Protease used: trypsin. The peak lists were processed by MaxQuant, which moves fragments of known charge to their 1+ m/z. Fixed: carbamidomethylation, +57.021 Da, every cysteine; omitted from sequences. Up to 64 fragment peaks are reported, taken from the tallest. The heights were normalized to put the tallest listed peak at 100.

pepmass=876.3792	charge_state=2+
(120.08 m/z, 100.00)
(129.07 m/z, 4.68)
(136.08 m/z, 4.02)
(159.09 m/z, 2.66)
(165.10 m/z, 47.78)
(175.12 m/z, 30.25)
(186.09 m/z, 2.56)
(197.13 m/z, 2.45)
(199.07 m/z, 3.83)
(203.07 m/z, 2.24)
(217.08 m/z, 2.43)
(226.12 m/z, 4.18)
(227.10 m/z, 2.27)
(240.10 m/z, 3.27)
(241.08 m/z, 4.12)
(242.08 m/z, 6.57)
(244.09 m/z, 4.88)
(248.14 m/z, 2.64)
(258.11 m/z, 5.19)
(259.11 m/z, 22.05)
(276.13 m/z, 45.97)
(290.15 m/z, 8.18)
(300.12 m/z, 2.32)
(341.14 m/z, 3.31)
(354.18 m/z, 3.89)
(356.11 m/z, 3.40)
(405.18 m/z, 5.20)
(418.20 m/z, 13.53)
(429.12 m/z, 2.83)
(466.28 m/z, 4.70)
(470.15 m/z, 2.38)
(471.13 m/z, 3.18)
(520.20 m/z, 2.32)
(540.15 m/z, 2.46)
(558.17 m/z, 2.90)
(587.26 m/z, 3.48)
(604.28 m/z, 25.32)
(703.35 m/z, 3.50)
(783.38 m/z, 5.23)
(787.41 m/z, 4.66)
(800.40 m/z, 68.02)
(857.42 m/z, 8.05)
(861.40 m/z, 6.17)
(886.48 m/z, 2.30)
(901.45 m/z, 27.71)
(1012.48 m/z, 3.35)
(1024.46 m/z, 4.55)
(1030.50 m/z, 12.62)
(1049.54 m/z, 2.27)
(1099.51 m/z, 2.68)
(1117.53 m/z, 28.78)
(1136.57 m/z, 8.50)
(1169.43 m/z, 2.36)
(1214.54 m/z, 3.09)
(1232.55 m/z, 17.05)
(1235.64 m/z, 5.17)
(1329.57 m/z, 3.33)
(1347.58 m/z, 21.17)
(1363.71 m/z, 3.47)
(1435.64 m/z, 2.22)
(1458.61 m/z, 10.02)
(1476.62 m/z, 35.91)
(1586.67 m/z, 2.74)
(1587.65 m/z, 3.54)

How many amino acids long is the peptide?
Residue count: 14.

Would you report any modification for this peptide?
No, there is none to report.

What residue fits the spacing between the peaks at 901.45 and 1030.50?
The step is 129.05; glutamate (E) has residue mass 129.04 and matches it.

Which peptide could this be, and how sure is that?
FQEDDSETPVWQDR, probability 99%

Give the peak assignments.
y1: 175.12
y2: 290.15
y3: 418.20
y4: 604.28
y5: 703.35
y6: 800.40
y7: 901.45
y8: 1030.50
y9: 1117.53
y10: 1232.55
y11: 1347.58
y12: 1476.62
b2: 276.13
b3: 405.18
b4: 520.20
y4-NH3: 587.26
y6-NH3: 783.38
y8-H2O: 1012.48
y9-H2O: 1099.51
y10-H2O: 1214.54
y11-H2O: 1329.57
y12-H2O: 1458.61
y13-H2O: 1586.67
y13-NH3: 1587.65
b2-NH3: 259.11
a2: 248.14
PV internal: 197.13
SE-H2O internal: 199.07
DS internal: 203.07
SE internal: 217.08
QE-H2O internal: 240.10
QD internal: 244.09
QE internal: 258.11
imm F: 120.08
imm W: 159.09

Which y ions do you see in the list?
y1, y2, y3, y4, y5, y6, y7, y8, y9, y10, y11 and y12.

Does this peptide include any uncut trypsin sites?
No site was missed.